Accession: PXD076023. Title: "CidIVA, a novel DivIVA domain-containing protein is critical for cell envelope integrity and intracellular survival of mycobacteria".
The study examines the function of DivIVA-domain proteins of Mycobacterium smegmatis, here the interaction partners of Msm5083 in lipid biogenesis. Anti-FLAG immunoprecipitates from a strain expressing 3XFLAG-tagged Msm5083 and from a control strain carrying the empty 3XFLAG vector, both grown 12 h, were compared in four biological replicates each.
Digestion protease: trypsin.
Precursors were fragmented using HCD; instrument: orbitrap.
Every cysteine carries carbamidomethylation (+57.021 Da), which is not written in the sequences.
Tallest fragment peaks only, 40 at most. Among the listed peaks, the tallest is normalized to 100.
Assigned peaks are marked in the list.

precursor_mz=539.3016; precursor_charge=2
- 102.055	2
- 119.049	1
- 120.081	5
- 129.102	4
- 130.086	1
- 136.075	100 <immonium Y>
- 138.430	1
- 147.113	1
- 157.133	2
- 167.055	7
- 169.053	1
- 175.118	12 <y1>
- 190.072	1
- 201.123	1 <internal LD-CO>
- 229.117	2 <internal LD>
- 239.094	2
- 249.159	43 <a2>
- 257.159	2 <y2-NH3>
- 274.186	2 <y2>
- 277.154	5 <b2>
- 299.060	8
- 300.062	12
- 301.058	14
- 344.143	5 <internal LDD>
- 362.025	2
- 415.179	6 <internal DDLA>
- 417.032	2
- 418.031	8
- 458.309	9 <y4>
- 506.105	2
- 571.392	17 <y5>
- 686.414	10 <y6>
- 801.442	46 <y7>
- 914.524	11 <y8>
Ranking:
#1 YLDDLAIVR, 0.99
Mods: none | Calculated monoisotopic mass: 1076.5866 Da | Precursor mass error: +1.9 ppm | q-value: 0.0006 | Residues whose order the peaks leave open: A6-I7